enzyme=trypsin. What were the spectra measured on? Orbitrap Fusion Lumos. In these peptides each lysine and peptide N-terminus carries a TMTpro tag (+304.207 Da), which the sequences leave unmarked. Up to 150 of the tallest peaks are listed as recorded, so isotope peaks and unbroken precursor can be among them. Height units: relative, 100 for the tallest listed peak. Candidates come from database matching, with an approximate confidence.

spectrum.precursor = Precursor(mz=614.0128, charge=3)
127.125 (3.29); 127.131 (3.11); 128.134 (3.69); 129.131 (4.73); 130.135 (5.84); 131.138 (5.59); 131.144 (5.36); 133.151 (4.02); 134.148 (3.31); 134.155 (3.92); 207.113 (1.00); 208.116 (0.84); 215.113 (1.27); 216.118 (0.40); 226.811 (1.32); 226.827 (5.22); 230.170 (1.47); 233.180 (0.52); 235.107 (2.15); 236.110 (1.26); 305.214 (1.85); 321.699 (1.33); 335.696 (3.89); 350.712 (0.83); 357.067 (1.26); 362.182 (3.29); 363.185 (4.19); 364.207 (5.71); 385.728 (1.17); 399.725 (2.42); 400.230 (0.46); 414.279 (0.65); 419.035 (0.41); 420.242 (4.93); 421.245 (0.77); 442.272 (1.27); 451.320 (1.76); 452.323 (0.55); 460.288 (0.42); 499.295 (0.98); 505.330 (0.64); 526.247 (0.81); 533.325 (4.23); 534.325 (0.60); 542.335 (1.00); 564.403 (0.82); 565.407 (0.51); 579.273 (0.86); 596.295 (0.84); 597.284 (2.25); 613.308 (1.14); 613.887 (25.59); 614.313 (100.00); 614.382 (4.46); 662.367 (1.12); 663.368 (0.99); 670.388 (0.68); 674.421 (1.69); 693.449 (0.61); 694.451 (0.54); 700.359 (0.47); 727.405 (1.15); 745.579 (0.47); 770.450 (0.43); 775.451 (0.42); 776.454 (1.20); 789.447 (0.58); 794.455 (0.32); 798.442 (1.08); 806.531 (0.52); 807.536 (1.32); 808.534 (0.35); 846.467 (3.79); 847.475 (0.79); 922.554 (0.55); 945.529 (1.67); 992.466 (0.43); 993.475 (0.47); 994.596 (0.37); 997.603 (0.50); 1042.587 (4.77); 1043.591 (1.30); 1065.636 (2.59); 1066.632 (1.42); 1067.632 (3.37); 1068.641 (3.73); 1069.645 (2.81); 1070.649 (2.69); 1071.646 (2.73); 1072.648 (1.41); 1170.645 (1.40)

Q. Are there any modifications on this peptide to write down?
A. No reportable modification.

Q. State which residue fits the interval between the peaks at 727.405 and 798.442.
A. Here the gap is 71.037, a match for alanine (A) with its residue mass of 71.037.

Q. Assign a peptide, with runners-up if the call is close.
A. DIHGAPVGDTLTLAR
Assignment confidence: confident, 99%

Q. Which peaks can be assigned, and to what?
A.
reporter 130.135
b4++ 364.207
reporter 131.138
reporter 131.144
b1 420.242
y10 1042.587
reporter 129.131
b2 533.325
reporter 133.151
reporter 134.155
b3++ 335.696
y8 846.467
reporter 128.134
reporter 134.148
reporter 127.125
reporter 127.131
b5++ 399.725
whole tag 305.214
y6 674.421
y9 945.529
y12 1170.645
y10 M+1 1043.591
y4-H2O 442.272
b4 727.405
b5 798.442
y8 M+1 847.475
b1 M+1 421.245
b3 670.388
a2 505.330
b2 M+1 534.325
y7 789.447
b5++ M+1 400.230
a5 770.450
y4 460.288